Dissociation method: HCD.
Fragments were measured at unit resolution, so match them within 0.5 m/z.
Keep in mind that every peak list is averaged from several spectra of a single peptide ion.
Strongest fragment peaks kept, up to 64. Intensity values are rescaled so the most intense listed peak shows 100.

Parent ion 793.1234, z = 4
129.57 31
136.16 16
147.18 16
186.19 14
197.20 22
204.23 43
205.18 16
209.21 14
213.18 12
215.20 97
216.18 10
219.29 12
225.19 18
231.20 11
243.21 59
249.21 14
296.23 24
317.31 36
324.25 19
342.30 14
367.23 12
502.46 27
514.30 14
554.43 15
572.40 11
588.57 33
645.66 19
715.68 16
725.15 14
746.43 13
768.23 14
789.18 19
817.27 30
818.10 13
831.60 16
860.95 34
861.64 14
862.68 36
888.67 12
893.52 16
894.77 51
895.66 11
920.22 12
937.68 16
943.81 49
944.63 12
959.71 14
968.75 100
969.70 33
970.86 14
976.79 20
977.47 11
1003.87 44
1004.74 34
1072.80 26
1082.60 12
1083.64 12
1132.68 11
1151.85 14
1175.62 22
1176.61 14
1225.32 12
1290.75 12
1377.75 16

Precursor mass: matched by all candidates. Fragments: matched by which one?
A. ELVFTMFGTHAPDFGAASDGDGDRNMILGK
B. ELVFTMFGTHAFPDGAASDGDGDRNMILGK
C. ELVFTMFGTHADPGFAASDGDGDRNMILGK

A, that is, ELVFTMFGTHAPDFGAASDGDGDRNMILGK. b and y ions with a match: 31 for A, 29 for B and 29 for C.

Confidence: secure
Annotated peaks: 147.18 is y(1)+, 186.19 is y(2)-H2O+, 204.23 is y(2)+, 215.20 is a(2)+, 225.19 is b(2)-H2O+, 243.21 is b(2)+, 317.31 is y(3)+, 324.25 is b(3)-H2O+, 342.30 is b(3)+, 502.46 is y(9)++, 572.40 is b(5)-H2O+, 588.57 is y(11)++, 715.68 is y(21)+++, 725.15 is y(14)++, 768.23 is y(23)+++, 789.18 is y(16)++, 817.27 is y(24)+++ or b(15)-H2O++, 831.60 is y(7)+, 861.64 is b(16)++, 862.68 is y(17)++, 894.77 is y(26)+++, 920.22 is y(18)++, 943.81 is y(27)+++, 959.71 is y(19)-H2O++, 968.75 is y(19)++, 976.79 is y(28)+++, 1003.87 is y(20)++, 1072.80 is y(21)++, 1151.85 is y(23)++, 1175.62 is y(11)+, 1176.61 is y(11)+ M+1, 1225.32 is y(24)++, 1290.75 is y(12)+ or y(25)++, 1377.75 is y(13)+